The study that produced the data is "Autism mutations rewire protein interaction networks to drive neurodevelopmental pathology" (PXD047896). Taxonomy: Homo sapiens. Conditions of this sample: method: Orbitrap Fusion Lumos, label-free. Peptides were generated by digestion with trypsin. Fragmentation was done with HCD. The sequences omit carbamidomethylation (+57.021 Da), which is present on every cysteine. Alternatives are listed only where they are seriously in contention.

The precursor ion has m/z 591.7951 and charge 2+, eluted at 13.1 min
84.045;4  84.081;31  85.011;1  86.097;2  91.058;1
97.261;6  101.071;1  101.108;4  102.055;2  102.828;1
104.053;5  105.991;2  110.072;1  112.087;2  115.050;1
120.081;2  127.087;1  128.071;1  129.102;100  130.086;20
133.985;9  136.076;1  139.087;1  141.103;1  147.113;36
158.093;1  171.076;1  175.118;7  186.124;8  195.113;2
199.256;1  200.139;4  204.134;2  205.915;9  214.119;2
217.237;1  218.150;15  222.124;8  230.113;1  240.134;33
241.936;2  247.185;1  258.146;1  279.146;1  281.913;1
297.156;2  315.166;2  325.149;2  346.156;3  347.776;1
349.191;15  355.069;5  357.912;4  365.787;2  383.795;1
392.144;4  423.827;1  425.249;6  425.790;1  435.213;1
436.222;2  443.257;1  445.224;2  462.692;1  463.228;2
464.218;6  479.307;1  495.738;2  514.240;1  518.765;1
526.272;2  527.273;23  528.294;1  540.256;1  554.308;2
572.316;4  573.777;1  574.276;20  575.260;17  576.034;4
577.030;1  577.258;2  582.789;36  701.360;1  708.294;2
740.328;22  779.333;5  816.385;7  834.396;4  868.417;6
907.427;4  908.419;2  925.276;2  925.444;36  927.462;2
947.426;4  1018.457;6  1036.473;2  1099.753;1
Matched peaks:
- 147.113: y1
- 218.150: y2
- 349.191: y3
- 464.218: y4
- 740.328: y6
- 868.417: y7
- 925.444: y8
- 463.228: y8++
- 527.273: y9++
- 258.146: b2
- 315.166: b3
- 443.257: b4
- 834.396: b7
- 1036.473: b9
- 129.102: y1-H2O
- 130.086: y1-NH3
- 200.139: y2-H2O
- 907.427: y8-H2O
- 908.419: y8-NH3
- 518.765: y9-NH3++
- 240.134: b2-H2O
- 297.156: b3-H2O
- 425.249: b4-H2O
- 572.316: b5-H2O
- 701.360: b6-H2O
- 816.385: b7-H2O
- 947.426: b8-H2O
- 1018.457: b9-H2O
- 102.055: a1
- 582.789: precursor-H2O++
- 186.124: int. KG
- 392.144: int. FED
- 84.045: immonium E-H2O
- 84.081: immonium K-NH3
- 101.108: immonium K
- 104.053: immonium M
- 120.081: immonium F
Matches:
1) EKGKFEDMAK | 99%
Elemental formula: C51H83N13O17S; Calculated mass: 1181.5751 Da; Cleavages seen: 8 of 9; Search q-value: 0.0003